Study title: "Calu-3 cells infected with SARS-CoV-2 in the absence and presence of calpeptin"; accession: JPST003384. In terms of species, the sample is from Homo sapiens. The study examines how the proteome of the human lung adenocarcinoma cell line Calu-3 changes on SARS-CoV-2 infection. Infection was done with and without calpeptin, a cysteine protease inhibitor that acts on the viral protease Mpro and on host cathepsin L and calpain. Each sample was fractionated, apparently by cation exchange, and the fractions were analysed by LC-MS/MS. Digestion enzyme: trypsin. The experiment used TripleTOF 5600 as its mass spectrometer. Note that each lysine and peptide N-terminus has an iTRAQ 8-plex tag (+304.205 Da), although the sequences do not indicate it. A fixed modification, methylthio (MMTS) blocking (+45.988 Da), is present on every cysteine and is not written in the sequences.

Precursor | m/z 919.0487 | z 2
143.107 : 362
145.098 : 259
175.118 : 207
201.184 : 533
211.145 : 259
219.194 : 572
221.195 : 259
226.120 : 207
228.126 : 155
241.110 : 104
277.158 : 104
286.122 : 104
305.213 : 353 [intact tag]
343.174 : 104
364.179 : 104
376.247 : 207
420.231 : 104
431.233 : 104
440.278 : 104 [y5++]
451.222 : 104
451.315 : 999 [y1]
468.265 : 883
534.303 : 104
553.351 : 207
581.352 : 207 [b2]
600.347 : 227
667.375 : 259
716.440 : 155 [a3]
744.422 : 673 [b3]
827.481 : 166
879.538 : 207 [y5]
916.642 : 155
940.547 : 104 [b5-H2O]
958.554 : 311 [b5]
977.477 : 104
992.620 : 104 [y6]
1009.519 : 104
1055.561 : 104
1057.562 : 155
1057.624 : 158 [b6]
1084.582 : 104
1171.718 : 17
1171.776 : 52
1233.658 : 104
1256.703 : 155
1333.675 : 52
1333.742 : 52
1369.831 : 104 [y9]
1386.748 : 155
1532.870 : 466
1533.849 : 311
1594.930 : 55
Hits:
#1 YLYTLVITDK, probability 99%
PTMs: only the fixed ones
Chemical formula: C73[13C]14H141N17[15N]2O23
Backbone bonds with an ion: 7 of 9
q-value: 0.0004
Source protein: Large ribosomal subunit protein eL38 (RPL38, P63173)
Position in protein: 41-50
Neutral mass: 1836.083 Da